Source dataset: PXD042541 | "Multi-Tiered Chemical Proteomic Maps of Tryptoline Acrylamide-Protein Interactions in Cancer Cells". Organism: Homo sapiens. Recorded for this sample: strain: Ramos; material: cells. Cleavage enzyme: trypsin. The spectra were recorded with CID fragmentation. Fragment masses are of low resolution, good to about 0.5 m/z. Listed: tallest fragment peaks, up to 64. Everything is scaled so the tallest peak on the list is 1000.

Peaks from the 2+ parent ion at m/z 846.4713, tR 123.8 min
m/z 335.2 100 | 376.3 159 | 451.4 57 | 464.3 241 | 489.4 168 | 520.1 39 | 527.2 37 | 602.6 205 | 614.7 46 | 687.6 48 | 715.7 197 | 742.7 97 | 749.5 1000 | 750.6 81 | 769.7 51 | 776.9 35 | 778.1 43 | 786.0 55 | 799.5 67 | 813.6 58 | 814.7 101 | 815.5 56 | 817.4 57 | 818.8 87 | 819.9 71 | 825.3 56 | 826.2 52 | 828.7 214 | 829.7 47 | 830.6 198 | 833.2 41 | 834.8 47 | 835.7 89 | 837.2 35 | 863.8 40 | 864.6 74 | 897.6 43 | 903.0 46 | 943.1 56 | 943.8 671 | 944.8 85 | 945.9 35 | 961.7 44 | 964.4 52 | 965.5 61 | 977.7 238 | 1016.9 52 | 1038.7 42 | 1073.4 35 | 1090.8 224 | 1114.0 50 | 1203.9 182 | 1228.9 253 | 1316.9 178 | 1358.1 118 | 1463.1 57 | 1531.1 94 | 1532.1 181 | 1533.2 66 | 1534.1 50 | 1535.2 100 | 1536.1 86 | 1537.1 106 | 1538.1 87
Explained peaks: 335.2 is y(2)+ +C(cam)R | 464.3 is y(3)+ +E | 749.5 is y(6)+ +GLD | 864.6 is y(7)+ +D | 977.7 is y(8)+ +L | 1090.8 is y(9)+ +I | 1203.9 is y(10)+ +L | 1316.9 is y(11)+ +L | 376.3 is b(1)+ +(tmtpro)-A | 489.4 is b(2)+ +L | 602.6 is b(3)+ +L | 715.7 is b(4)+ +I | 828.7 is b(5)+ +L | 943.8 is b(6)+ +D | 1114.0 is b(8)+ +GL | 1228.9 is b(9)+ +D | 1358.1 is b(10)+ +E | 687.6 is a(4)+ | 750.6 is y(6)+ isotope | 829.7 is b(5)+ isotope | 944.8 is b(6)+ isotope
First choice: (tmtpro)-ALLILDGLDEC(cam)R (prob. 99%)
Cleavages seen: 9 of 11
Source protein: NLR family CARD domain-containing protein 3 (NLRC3, Q7RTR2)
Position in protein: 214-225